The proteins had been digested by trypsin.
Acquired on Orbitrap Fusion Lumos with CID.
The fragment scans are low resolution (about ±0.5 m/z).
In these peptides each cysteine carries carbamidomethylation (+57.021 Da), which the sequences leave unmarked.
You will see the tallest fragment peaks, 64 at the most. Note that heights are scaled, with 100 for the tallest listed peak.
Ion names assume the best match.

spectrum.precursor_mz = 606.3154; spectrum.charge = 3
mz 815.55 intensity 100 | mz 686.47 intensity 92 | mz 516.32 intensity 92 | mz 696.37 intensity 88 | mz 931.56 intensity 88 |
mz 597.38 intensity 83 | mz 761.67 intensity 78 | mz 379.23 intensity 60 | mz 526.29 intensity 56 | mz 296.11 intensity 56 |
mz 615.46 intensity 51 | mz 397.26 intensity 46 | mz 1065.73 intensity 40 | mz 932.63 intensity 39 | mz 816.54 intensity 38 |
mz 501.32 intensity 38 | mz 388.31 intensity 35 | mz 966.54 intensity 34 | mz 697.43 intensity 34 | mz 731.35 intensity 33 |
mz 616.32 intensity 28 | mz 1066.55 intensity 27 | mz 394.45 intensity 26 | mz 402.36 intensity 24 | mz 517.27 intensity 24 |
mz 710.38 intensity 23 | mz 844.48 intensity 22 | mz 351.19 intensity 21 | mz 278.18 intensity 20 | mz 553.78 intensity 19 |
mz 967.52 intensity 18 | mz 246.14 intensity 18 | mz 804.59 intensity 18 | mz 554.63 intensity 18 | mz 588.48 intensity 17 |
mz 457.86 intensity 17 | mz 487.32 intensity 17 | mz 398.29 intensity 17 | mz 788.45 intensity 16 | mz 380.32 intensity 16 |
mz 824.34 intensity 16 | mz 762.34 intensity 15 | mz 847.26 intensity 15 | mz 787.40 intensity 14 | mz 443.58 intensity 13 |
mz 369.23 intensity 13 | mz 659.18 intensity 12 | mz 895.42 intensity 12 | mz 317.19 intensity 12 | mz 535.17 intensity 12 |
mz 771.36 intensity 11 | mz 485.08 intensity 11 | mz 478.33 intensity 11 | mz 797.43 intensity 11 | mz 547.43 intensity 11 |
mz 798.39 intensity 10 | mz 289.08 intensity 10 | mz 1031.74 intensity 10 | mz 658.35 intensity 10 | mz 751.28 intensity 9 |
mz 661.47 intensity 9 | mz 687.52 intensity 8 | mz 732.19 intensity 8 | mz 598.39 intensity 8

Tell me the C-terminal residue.
Arginine (R).

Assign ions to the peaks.
289.08 (y3), 296.11 (b3), 394.45 (b8++), 402.36 (y4), 478.33 (b10-H2O++ or a5), 487.32 (b10++), 501.32 (y5), 616.32 (y6), 731.35 (y7), 732.19 (y7 isotope), 761.67 (y15++), 787.40 (b8), 844.48 (y8), 931.56 (y9), 932.63 (y9 isotope)

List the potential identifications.
SAHPIGSHVSLDDVLGGR
Posterior probability: 0.99

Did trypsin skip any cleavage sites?
No, none.

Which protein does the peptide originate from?
Endonuclease IV (L860_07120, A0A9X5LT97), residues 2 to 19.